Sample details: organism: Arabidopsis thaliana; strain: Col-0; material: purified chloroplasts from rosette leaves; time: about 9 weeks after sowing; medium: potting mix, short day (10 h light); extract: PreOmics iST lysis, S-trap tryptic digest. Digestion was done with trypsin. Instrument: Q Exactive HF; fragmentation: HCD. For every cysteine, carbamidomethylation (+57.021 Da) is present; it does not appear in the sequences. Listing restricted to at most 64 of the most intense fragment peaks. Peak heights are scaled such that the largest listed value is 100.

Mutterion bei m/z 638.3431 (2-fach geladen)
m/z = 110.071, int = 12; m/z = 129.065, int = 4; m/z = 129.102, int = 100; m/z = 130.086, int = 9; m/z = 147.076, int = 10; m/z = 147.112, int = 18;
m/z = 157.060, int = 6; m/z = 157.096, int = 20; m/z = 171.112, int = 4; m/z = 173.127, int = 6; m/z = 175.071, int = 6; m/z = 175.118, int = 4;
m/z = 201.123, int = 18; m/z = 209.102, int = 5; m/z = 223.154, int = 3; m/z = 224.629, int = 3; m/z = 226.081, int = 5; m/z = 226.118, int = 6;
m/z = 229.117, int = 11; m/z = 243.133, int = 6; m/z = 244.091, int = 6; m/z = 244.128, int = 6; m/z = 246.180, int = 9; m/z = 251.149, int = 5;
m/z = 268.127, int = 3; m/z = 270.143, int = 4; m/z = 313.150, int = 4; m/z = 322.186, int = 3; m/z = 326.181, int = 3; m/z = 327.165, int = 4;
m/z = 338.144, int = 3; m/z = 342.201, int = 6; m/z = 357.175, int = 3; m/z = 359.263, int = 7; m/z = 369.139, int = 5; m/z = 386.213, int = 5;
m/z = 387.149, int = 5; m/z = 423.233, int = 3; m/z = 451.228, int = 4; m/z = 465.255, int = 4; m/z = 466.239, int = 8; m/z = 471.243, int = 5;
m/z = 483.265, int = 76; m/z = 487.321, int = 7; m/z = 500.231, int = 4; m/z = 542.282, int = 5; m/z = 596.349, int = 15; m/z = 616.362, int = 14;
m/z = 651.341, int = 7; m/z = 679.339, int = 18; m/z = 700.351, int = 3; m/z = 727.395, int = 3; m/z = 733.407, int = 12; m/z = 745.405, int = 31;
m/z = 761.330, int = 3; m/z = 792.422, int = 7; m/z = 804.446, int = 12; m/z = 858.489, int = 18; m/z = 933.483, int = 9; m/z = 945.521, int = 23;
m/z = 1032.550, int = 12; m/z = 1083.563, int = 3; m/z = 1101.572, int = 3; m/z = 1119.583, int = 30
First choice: GVSSSLEEQLVK
Match probability: 99%
Mods: none | Theoretical neutral mass: 1274.6718 Da | Precursor mass error: -0.1 ppm | Bonds covered: 10 of 11 | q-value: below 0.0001 | Precursor neutral mass: 1274.672 Da | Order taken from the database: G1-V2
Explained peaks:
- y1+, 147.112
- y2+, 246.180
- y3+, 359.263
- y4+, 487.321
- y5+, 616.362
- y6+, 745.405
- y7+, 858.489
- y8+, 945.521
- y9+, 1032.550
- y10+, 1119.583
- b2+, 157.096
- b3+, 244.128
- y1-NH3+, 130.086
- y6-H2O+, 727.395
- y10-H2O+, 1101.572
- b3-H2O+, 226.118
- b4-H2O+, 313.150
- a2+, 129.102
- internal-SS-CO, 147.076
- internal-SS-H2O, 157.060
- internal-SL-CO, 173.127
- internal-SS, 175.071
- internal-SL, 201.123
- internal-LE, 243.133
- internal-EEQ-H2O, 369.139
- internal-EEQ, 387.149
- internal-LEEQ, 500.231